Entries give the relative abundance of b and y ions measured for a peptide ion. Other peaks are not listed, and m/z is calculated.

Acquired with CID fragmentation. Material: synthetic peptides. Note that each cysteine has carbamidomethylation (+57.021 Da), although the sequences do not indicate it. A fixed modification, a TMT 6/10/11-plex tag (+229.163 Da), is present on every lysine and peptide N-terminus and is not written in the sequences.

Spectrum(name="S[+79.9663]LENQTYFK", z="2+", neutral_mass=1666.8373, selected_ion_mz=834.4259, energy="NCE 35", ions=[(787.455, 100, "y4"), (1029.557, 89, "y6"), (523.344, 64, "y2"), (686.407, 59, "y3"), (1271.683, 52, "y8"), (376.276, 50, "y1"), (1158.599, 36, "y7"), (639.295, 33, "b3"), (915.514, 33, "y5"), (753.338, 24, "b4"), (881.397, 24, "b5"), (1292.576, 22, "b8"), (397.169, 20, "b1"), (1145.508, 6, "b7"), (510.253, 3, "b2"), (982.444, 3, "b6")])

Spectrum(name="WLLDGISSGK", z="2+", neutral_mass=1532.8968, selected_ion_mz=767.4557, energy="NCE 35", ions=[(777.467, 100, "y6"), (757.445, 74, "b4"), (607.361, 34, "y4"), (529.334, 24, "b2"), (892.494, 24, "y7"), (1005.578, 24, "y8"), (416.250, 22, "b1"), (642.418, 22, "b3"), (1118.662, 22, "y9"), (927.550, 19, "b6"), (520.329, 13, "y3"), (814.466, 12, "b5"), (433.297, 7, "y2"), (1014.582, 6, "b7"), (376.276, 5, "y1"), (720.445, 5, "y5"), (1101.614, 3, "b8"), (1158.636, 2, "b9")])

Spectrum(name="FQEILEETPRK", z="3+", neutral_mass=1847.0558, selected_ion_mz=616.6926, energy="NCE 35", ions=[(365.742, 100, "y4^2"), (430.264, 90, "y5^2"), (747.424, 75, "b4"), (989.551, 72, "b6"), (634.340, 53, "b3"), (860.508, 45, "b5"), (376.276, 43, "y1"), (736.901, 43, "b10^2"), (1118.593, 40, "b7"), (736.420, 30, "y10^2"), (377.239, 23, "b1"), (672.390, 23, "y9^2"), (551.327, 22, "y7^2"), (505.297, 17, "b2"), (315.218, 13, "y3^2"), (859.520, 10, "y5"), (988.562, 10, "y6"), (1101.646, 8, "y7"), (629.430, 7, "y3"), (730.477, 7, "y4"), (1219.641, 7, "b8"), (188.642, 3, "y1^2"), (494.785, 3, "y6^2"), (532.377, 3, "y2"), (1214.731, 3, "y8")])

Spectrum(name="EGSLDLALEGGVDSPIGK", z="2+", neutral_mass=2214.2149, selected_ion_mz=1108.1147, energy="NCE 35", ions=[(730.466, 100, "y5"), (731.377, 91, "b5"), (1485.763, 91, "b13"), (1484.852, 43, "y13"), (1058.604, 39, "y9"), (1157.625, 35, "b9"), (915.498, 32, "b7"), (643.434, 23, "y4"), (1028.583, 22, "b8"), (1371.768, 19, "y12"), (433.297, 18, "y2"), (845.493, 18, "y6"), (1300.731, 18, "y11"), (844.461, 17, "b6"), (1187.647, 15, "y10"), (1370.736, 14, "b12"), (1001.583, 11, "y8"), (1572.795, 11, "b14"), (1599.879, 7, "y14"), (616.350, 6, "b4"), (1214.647, 6, "b10"), (1782.932, 6, "b16"), (376.276, 5, "y1"), (503.266, 5, "b3"), (1271.668, 5, "b11"), (359.213, 4, "b1"), (944.561, 4, "y7"), (1839.954, 4, "b17"), (1857.017, 4, "y17"), (416.234, 3, "b2"), (546.381, 2, "y3"), (594.327, 1, "y10^2"), (1712.963, 1, "y15")])

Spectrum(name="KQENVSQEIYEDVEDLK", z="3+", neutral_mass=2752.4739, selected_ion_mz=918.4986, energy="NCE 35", ions=[(701.391, 100, "b8^2"), (961.499, 41, "b12^2"), (1239.631, 37, "y8"), (733.429, 36, "y4"), (489.360, 31, "y2"), (839.464, 28, "b10^2"), (1133.068, 27, "b15^2"), (1075.555, 26, "b14^2"), (1076.567, 26, "y7"), (1189.610, 25, "b16^2"), (1011.033, 24, "b13^2"), (832.498, 23, "y5"), (947.525, 23, "y6"), (636.869, 22, "b7^2"), (604.387, 18, "y3"), (376.276, 15, "y1"), (903.986, 12, "b11^2"), (529.324, 10, "b5^2"), (572.840, 9, "b6^2"), (1352.715, 9, "y9"), (479.790, 6, "b4^2"), (715.487, 6, "b2"), (1057.641, 6, "b5"), (757.933, 5, "b9^2"), (422.768, 4, "b3^2"), (844.529, 4, "b3"), (1144.673, 4, "b6"), (1401.774, 4, "b8"), (1481.757, 4, "y10"), (1514.858, 4, "b9"), (587.428, 3, "b1"), (958.572, 3, "b4"), (1272.731, 3, "b7"), (1677.921, 3, "b10"), (1696.848, 3, "y12"), (620.319, 1, "y8^2")])

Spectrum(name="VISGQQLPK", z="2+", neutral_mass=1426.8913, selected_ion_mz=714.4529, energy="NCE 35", ions=[(473.328, 100, "y2"), (955.577, 50, "b7"), (842.530, 36, "y5"), (329.239, 26, "b1"), (986.583, 24, "y7"), (442.323, 22, "b2"), (1099.667, 22, "y8"), (586.413, 20, "y3"), (529.355, 12, "b3"), (899.551, 12, "y6"), (376.276, 11, "y1"), (842.493, 1, "b6")])

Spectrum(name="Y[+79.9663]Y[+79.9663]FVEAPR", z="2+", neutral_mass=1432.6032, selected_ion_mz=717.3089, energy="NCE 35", ions=[(1091.409, 100, "b5"), (343.209, 70, "y3"), (1162.446, 51, "b6"), (962.366, 43, "b4"), (472.251, 35, "y4"), (272.172, 33, "y2"), (473.200, 15, "b1"), (863.298, 14, "b3"), (961.418, 9, "y7"), (571.320, 8, "y5"), (1259.499, 8, "b7"), (359.698, 4, "y6^2")])

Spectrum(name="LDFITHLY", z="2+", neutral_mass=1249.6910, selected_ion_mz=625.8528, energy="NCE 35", ions=[(478.774, 100, "b6^2"), (535.316, 70, "b7^2"), (819.481, 49, "b5"), (718.434, 20, "b4"), (956.540, 15, "b6"), (458.281, 14, "b2"), (432.224, 8, "y3"), (295.165, 6, "y2"), (533.272, 5, "y4"), (605.350, 5, "b3"), (793.424, 5, "y6")])